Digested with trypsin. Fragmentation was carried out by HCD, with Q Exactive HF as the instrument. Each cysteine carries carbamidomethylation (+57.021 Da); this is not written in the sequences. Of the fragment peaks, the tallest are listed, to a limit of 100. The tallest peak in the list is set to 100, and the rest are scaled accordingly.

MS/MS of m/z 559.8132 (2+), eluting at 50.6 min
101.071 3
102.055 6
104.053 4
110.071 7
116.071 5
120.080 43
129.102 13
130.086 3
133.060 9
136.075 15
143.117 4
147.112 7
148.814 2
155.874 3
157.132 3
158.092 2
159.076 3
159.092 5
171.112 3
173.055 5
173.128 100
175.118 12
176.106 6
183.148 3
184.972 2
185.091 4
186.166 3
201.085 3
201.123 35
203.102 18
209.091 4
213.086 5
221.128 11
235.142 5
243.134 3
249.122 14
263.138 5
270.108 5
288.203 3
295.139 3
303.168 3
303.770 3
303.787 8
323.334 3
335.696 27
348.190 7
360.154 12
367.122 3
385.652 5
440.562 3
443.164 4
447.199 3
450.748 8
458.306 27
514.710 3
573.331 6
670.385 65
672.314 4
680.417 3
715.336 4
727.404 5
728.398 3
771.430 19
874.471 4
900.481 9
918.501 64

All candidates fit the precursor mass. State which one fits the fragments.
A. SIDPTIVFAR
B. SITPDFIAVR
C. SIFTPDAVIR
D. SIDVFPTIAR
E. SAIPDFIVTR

Final answer: C, SIFTPDAVIR. b and y ions matched: 3 for A, 4 for B, 10 for C, 3 for D and 2 for E.

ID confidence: 99%
Peak identities: 120.08 = imm(F) | 143.12 = int AV-CO | 158.09 = y(1)-NH3 | 171.11 = int AV | 173.13 = a(2) | 175.12 = y(1) | 185.09 = int PD-CO | 201.12 = b(2) | 213.09 = int PD | 221.13 = int FT-CO | 249.12 = int FT | 288.20 = y(2) | 335.70 = y(6)^2 | 348.19 = b(3) | 450.75 = y(8)-H2O^2 | 458.31 = y(4) | 573.33 = y(5) | 670.39 = y(6) | 771.43 = y(7) | 900.48 = y(8)-H2O | 918.50 = y(8)